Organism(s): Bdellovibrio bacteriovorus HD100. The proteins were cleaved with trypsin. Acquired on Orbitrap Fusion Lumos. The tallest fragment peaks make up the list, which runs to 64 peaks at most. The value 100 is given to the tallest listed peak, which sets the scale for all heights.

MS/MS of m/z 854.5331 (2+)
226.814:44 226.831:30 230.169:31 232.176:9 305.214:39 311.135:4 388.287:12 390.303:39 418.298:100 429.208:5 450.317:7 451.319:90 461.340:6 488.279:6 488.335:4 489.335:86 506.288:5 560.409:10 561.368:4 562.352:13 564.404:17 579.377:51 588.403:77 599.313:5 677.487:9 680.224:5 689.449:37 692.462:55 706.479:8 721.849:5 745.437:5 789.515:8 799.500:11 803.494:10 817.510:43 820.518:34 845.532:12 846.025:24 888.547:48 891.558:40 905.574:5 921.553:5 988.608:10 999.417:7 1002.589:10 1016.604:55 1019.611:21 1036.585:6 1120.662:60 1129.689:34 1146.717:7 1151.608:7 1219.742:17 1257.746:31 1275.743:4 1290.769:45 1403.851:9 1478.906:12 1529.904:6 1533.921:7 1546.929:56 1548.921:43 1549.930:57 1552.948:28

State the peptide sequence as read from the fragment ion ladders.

The neutral mass of the precursor (m/z 854.5331, 2+) is 1707.052 Da.

y ladder from the C-terminus, baseline water + proton = 19.018:
y1 451.319: +432.301 = K(+304.21)
y2 579.377: +128.058 = Q
y3 692.462: +113.085 = L/I
y4 820.518: +128.056 = Q
y5 891.558: +71.040 = A
y6 1019.611: +128.053 = Q
y7 1120.662: +101.051 = T
y8 1219.742: +99.080 = V
y9 1290.769: +71.027 = A
MH+ - last y ion: 417.29 = L/I with the terminal +304.21

b series, read from the N-terminus, starting from a proton (1.007):
b1 418.298: +417.291 = L/I with the terminal +304.21
b2 489.335: +71.037 = A
b3 588.403: +99.068 = V
b4 689.449: +101.046 = T
b5 817.510: +128.061 = Q
b6 888.547: +71.037 = A
b7 1016.604: +128.057 = Q
b8 1129.689: +113.085 = L/I
b9 1257.746: +128.057 = Q
Interval from the last b ion to the full peptide (MH+ less H2O): 432.30 = K(+304.21)

This spectrum was matched to [TMTpro]-IAVTQAQLQK[TMTpro], which has a computed mass of 1707.054 Da. Caveat: nothing in these steps tells L from I.

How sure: 99%
Annotated peaks:
305.214 intact tag
390.303 a1
418.298 b1
429.208 internal-TQAQ
451.319 y1
461.340 a2
489.335 b2
560.409 a3
561.368 y2-18
562.352 y2-17
579.377 y2
588.403 b3
689.449 b4
692.462 y3
789.515 a5
799.500 b5-18
803.494 y4-17
817.510 b5
820.518 y4
845.532 precursor-18^2
846.025 precursor-17^2
888.547 b6
891.558 y5
988.608 a7
1002.589 y6-17
1016.604 b7
1019.611 y6
1120.662 y7
1129.689 b8
1219.742 y8
1257.746 b9
1290.769 y9